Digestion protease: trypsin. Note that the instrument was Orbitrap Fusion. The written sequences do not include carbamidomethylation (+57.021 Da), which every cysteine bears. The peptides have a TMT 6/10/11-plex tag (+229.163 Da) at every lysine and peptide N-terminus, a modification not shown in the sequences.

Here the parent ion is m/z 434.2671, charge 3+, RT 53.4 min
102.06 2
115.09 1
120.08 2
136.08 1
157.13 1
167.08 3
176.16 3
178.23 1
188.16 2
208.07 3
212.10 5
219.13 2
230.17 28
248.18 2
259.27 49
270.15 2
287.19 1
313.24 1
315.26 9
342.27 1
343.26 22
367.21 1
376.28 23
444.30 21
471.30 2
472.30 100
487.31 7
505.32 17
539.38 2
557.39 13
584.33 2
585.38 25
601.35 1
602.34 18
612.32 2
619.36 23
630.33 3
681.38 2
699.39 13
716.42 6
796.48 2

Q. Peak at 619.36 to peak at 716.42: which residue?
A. The separation is 97.06, consistent with proline (P) at residue mass 97.05.

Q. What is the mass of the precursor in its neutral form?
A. With 1.00728 as the proton mass, (m/z − 1.00728) × 3 = 1299.779 Da.

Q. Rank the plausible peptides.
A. LEIPNEK (prob. 99%)

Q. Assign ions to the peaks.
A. 102.06: imm E, 212.10: int PN, 230.17: cleaved tag, 315.26: a1, 343.26: b1, 376.28: y1, 444.30: a2, 472.30: b2, 487.31: y2-H2O, 505.32: y2, 557.39: a3, 585.38: b3, 601.35: y3-H2O, 602.34: y3-NH3, 619.36: y3, 699.39: y4-NH3, 716.42: y4, 796.48: b5